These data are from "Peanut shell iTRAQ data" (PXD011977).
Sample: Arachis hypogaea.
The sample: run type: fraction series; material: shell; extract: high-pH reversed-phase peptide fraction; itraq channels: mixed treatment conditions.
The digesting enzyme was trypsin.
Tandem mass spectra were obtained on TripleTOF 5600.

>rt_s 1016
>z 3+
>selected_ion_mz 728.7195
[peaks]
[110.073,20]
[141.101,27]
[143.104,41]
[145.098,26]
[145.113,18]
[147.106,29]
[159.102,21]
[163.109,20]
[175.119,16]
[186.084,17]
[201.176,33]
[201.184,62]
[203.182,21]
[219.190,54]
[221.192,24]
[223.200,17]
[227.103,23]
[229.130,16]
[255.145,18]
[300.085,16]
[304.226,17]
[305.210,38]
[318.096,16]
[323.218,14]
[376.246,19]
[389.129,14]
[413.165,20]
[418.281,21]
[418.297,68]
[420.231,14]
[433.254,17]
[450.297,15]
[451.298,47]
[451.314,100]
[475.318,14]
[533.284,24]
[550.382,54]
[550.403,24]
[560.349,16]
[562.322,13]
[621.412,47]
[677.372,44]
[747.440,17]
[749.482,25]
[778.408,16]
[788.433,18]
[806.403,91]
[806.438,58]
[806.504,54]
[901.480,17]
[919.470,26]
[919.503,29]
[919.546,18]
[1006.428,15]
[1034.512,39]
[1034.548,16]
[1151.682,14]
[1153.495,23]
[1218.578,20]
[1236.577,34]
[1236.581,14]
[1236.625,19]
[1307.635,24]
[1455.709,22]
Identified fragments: 451.314 is y1; 550.382 is y2; 621.412 is y3; 749.482 is y5; 806.504 is y6; 418.297 is b1; 475.318 is b2; 677.372 is b4; 919.503 is b6; 1034.548 is b7; 1236.581 is b9; 1307.635 is b10; 901.480 is b6-H2O; 1218.578 is b9-H2O; 300.085 is DSD-H2O internal; 318.096 is DSD internal; 389.129 is GSDE internal; 305.210 is cleaved tag
Likeliest peptide: [iTRAQ8plex]-LGSDELDSDAAGGAAVK[iTRAQ8plex] [0.99]
Modified residues: an iTRAQ 8-plex tag on the N-terminus and an iTRAQ 8-plex tag on K17; Chemical formula: C78[13C]14H154N24[15N]2O34; Precursor error: -7.5 ppm; Share of listed intensity explained: 34%; Measured neutral mass: 2183.137 Da; Residues the ladder does not order: S3-D4, E5-L6, S8-D9, G13-A14